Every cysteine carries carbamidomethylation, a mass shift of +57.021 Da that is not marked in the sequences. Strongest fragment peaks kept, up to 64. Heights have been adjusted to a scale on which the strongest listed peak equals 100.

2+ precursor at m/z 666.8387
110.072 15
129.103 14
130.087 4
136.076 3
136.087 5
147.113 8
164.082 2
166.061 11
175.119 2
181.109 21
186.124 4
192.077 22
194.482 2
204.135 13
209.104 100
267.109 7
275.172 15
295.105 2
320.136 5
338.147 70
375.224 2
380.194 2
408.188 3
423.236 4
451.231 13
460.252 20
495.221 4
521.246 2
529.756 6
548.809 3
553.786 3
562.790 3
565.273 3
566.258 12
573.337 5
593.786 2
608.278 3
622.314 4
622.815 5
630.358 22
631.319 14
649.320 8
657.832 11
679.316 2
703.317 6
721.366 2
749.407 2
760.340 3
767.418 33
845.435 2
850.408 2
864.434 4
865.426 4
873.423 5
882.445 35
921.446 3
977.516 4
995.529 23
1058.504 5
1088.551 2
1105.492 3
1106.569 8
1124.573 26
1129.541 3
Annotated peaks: 147.11 is y1; 204.14 is y2; 275.17 is y3; 460.25 is y5; 573.34 is y6; 630.36 is y7; 767.42 is y8; 882.45 is y9; 995.53 is y10; 1124.57 is y11; 562.79 is y11^2+; 631.32 is y12^2+; 209.10 is b2; 338.15 is b3; 451.23 is b4; 566.26 is b5; 703.32 is b6; 760.34 is b7; 873.42 is b8; 1058.50 is b10; 529.76 is b10^2+; 1129.54 is b11; 565.27 is b11^2+; 593.79 is b12^2+; 129.10 is y1-H2O; 130.09 is y1-NH3; 186.12 is y2-H2O; 865.43 is y9-NH3; 1106.57 is y11-H2O; 553.79 is y11-H2O^2+; 622.31 is y12-H2O^2+; 320.14 is b3-H2O; 521.25 is b10-NH3^2+; 181.11 is a2; 423.24 is a4; 657.83 is p-H2O^2+; 267.11 is internal-HE; 380.19 is internal-HEI; 495.22 is internal-HEIN(+0.98); 110.07 is imm(H); 622.82 is y12-H2O^2+ M+1
First choice: AHEIN(+0.98)HGIGQAGK - 99%
Modifications: deamidation on N5 | Molecular formula: C56H89N19O19 | Precursor error: +3.5 ppm | Matched intensity: 85% | Bond coverage: 11 of 12 | Source protein: Suprabasin (SBSN, Q6UWP8) | Residues: 98-110 | Protein's organism: Homo sapiens | Measured neutral mass: 1331.663 Da | Residues whose order the peaks leave open: G9-Q10

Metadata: Sample species: Homo sapiens. Conditions of this sample: material: saliva; clinical group: healthy; fraction: 7. Spectra were acquired by HCD fragmentation.